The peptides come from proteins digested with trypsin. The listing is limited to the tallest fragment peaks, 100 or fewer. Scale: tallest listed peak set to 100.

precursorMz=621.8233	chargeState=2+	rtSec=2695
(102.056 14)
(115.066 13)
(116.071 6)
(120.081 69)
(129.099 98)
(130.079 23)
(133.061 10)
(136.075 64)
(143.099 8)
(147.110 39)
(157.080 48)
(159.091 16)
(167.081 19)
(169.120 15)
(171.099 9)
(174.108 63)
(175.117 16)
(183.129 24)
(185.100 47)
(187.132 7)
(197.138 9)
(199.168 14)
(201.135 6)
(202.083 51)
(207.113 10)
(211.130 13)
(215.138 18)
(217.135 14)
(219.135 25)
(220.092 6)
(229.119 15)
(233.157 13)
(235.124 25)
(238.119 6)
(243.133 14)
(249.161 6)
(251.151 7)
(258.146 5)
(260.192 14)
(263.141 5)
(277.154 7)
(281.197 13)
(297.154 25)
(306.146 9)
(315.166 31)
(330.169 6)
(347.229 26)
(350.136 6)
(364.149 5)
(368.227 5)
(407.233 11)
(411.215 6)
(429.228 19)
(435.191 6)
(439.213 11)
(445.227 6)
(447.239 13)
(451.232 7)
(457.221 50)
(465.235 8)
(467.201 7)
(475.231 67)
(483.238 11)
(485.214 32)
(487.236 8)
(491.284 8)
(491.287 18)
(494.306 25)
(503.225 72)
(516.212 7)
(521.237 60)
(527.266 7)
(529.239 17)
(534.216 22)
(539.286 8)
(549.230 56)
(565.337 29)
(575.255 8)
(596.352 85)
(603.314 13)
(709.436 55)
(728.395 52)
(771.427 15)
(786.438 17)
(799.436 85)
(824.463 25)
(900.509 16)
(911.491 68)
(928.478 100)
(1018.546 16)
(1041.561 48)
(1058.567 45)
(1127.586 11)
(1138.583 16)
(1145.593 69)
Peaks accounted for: 928.48 y8; 799.44 y7; 120.08 immonium F; 136.08 immonium Y; 728.40 y6; 202.08 b2; 1041.56 y9; 315.17 b3; 565.34 y5; 347.23 y3; 297.15 b3-H2O; 102.06 immonium E; 306.15 int AYA; 330.17 int SLE; 435.19 int EAYA; 364.15 int EAY
Interpretation: NSLEAYAFSLK
How sure: 0.99
Other contenders: nothing close
Elemental formula: C57H87N13O18
Precursor mass error: +2.3 ppm
Intensity explained: 26%
Cleavages seen: 6 of 10
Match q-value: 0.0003
Measured neutral mass: 1241.632 Da
Residues whose order the peaks leave open: N1-S2, A7-F8, S9-K11